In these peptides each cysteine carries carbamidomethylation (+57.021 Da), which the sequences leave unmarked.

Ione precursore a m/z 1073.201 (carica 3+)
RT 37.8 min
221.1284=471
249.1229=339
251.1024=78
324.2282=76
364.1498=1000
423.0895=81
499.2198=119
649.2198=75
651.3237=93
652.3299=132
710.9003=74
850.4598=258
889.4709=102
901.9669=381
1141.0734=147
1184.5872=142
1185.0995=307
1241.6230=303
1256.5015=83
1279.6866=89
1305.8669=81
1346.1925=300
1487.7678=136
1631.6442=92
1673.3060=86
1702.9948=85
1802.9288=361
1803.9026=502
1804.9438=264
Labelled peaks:
652.3299,y5
850.4598,y7
1279.6866,y11
1487.7678,y13
1802.9288,y16
901.9669,y16^2
1141.0734,y20^2
1346.1925,y24^2
249.1229,b2
364.1498,b3
221.1284,a2
324.2282,int(PIL)
Leading candidate: TFDYPILSSDLYPFAAHNMAIVVNDYLK - 90%
Mods: none; Molecular formula: C151H221N33O43S; Matched intensity: 59%

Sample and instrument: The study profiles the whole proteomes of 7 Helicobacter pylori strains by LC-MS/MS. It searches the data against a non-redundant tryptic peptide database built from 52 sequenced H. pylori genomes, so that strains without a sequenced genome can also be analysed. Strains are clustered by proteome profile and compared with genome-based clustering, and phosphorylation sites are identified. Recorded for this sample: organism: Helicobacter pylori. Digestion: trypsin.